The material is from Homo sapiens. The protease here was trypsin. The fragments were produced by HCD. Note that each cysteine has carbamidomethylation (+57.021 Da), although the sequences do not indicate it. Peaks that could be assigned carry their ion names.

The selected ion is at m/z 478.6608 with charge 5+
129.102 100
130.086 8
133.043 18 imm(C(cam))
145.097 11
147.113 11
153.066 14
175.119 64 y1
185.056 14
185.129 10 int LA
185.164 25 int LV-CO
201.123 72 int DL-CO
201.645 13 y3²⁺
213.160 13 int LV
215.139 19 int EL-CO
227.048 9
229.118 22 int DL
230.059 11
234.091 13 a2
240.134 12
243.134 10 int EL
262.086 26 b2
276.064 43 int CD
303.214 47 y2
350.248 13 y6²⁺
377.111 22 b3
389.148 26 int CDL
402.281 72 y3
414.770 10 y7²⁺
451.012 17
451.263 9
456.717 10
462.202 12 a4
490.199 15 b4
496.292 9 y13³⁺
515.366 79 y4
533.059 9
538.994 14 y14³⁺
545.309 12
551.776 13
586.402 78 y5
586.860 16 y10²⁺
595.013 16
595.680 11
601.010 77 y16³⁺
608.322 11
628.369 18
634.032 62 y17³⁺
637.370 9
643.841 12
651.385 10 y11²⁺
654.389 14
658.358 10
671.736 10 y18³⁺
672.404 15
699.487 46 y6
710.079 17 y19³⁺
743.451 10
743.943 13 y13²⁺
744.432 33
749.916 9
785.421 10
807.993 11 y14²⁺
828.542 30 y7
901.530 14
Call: TCDLVGEKGKESEKELALVKR
Probability correct: 0.99
Modifications: only the fixed ones
Calculated mass: 2388.2683 Da
Precursor mass error: -0.3 ppm
Source protein: Cation-dependent mannose-6-phosphate receptor (M6PR, P20645)
Species: Homo sapiens
Precursor neutral mass: 2388.268 Da
Order not shown by the fragments: T1-C2, G6-E7, G9-K10, S12-K14